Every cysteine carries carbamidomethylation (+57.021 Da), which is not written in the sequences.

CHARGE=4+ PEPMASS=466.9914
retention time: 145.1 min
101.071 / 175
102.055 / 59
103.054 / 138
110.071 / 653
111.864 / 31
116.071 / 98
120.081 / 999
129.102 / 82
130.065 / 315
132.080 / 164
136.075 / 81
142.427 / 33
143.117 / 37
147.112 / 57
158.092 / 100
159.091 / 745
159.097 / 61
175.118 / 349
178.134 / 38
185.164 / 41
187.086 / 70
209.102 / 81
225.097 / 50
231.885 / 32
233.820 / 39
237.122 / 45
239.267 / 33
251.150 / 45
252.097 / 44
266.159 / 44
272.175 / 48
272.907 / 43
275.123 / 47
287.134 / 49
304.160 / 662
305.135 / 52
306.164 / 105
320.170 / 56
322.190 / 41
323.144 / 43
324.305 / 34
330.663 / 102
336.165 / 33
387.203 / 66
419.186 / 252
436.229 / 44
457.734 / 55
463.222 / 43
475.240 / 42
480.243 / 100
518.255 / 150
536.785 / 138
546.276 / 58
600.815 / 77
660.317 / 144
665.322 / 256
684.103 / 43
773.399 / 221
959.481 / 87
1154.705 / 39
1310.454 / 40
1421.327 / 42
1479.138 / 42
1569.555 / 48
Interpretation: LSHHANLWLQFVDER
How sure: almost certain, 99%
PTMs: none
Precursor mass error: -0.8 ppm
Intensity explained: 72%
Bonds covered: 11 of 14
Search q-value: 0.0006
Precursor neutral mass: 1863.936 Da
Order not shown by the fragments: L1-H4
Annotated peaks:
mz,ion
175.118,y1
304.160,y2
419.186,y3
518.255,y4
665.322,y5
475.240,b4
546.276,b5
660.317,b6
330.663,b6++
773.399,b7
387.203,b7++
959.481,b8
480.243,b8++
536.785,b9++
600.815,b10++
158.092,y1-NH3
287.134,y2-NH3
320.170,b3-H2O
209.102,internal HA
225.097,internal SH
275.123,internal HH
323.144,internal HAN
436.229,internal HANL
101.071,imm(Q)
102.055,imm(E)
110.071,imm(H)
120.081,imm(F)
159.091,imm(W)

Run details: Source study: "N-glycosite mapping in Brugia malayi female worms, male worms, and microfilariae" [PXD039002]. Sample organism: Brugia malayi. Experimental condition: material: microfilariae; time: microfilariae; treatment: PNGase F deglycosylation in 18O water; extract: total tryptic peptides (no enrichment). Proteolytic enzyme: trypsin. Setup: Q Exactive, HCD.